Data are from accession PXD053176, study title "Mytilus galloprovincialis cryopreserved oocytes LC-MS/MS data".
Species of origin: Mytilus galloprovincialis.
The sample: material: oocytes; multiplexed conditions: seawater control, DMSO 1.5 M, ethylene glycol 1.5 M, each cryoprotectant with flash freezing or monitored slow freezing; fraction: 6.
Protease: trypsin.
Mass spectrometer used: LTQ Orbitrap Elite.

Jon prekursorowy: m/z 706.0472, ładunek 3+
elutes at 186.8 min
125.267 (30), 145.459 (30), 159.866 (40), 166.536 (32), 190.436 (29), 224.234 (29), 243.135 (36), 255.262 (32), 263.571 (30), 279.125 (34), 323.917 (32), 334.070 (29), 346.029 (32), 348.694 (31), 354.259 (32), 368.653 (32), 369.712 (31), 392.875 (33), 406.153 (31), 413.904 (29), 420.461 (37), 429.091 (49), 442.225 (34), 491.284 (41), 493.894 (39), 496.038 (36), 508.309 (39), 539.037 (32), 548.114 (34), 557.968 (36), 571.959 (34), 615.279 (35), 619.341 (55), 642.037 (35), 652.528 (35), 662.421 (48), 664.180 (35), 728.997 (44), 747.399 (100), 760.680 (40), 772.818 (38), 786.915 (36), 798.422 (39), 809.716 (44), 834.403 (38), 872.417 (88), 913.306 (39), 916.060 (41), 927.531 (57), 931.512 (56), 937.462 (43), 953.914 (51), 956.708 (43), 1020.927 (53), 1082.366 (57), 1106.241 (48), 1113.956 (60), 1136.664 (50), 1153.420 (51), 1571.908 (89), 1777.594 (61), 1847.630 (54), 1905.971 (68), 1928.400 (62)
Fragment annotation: 872.417 is y6+, 491.284 is b2+ +(tmt)-FN, 619.341 is b3+ +Q, 747.399 is b4+ +Q, 931.512 is b6+ +LA
Hits:
#1 (tmt)-FNQQLAVTILEEYYR, probability 0.90
Modified residues: a TMT 6/10/11-plex tag on the N-terminus | Calculated mass: 2115.1203 Da | Share of listed intensity explained: 12% | Source protein: DNA replication licensing factor MCM6 (MGAL_10B011533, A0A8B6CMK8) | Residues: 65-79 | Stretches of unproven order: F1-N2, L5-A6, V7-I9, L10-R15